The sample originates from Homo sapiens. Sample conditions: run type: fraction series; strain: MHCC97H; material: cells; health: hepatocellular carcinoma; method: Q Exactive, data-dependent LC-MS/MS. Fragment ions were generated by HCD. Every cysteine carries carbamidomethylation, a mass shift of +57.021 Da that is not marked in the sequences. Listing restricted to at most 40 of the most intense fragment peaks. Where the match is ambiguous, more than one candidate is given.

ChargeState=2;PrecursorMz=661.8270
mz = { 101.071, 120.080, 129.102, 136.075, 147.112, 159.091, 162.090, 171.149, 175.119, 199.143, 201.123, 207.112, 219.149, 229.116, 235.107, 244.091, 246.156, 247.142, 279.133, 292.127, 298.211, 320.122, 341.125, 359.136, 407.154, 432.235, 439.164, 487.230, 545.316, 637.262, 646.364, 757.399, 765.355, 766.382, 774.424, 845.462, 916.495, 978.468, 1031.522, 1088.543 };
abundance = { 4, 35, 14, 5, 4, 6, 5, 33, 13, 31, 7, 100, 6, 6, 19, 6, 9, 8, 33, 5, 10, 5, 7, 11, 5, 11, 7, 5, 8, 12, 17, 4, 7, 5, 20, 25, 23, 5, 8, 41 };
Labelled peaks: y1 175.119; y2 246.156; y3 432.235; y4 545.316; y5 646.364; y6 774.424; y7 845.462; y8 916.495; y9 1031.522; y10 1088.543; b2 235.107; b3 292.127; b4 407.154; y6-NH3 757.399; a2 207.112; internal GDA 244.091; internal FGD 320.122; immonium Q 101.071; immonium F 120.080; immonium W 159.091
Peptide: SFGDAAQTLWAR
Confidence in the match: very strong
Also possible: none found
Modifications: none; Elemental formula: C59H87N17O18; Precursor error: -1.6 ppm; Species: Homo sapiens; Neutral mass: 1321.639 Da